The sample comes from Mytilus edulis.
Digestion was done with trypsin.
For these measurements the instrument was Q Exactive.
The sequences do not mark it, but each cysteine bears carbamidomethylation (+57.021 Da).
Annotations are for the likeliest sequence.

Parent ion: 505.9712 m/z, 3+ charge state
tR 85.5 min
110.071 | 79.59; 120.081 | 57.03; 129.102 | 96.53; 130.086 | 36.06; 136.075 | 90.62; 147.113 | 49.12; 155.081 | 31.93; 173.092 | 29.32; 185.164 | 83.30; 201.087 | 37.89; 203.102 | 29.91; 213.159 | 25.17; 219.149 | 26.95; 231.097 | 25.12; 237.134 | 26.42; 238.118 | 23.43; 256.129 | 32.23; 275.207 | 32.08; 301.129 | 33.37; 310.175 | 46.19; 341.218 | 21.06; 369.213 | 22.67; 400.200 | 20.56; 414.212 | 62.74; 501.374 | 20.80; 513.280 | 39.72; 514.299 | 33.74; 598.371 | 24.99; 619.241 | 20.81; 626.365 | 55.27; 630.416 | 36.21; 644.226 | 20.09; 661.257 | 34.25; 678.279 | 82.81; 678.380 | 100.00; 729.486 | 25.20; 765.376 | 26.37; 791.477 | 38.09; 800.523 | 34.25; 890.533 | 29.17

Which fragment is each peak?
m/z 147.11: y1+
m/z 310.18: y2+
m/z 678.38: y6+
m/z 890.53: y8+
m/z 514.30: y9++
m/z 213.16: b2+
m/z 626.37: b5+
m/z 129.10: y1-H2O+
m/z 130.09: y1-NH3+
m/z 185.16: a2+
m/z 598.37: a5+
m/z 155.08: internal PG
m/z 237.13: internal HV
m/z 238.12: internal PGT-H2O
m/z 256.13: internal PGT
m/z 301.13: internal YH
m/z 369.21: internal IPGT
m/z 400.20: internal YHV
m/z 414.21: internal LYH
m/z 513.28: internal LYHV
m/z 110.07: imm H
m/z 136.08: imm Y

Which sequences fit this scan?
VLLYHVIPGTIYK
ID confidence: very strong, 99%
Further peaks fit a co-eluting peptide: NYREDITEAEAVELLKK, charge 4, m/z 506.02; its peaks: y2+ 275.21, y4+ 501.37, y5+ 630.42, b5+ 678.28, y6+ 729.49, y7+ 800.52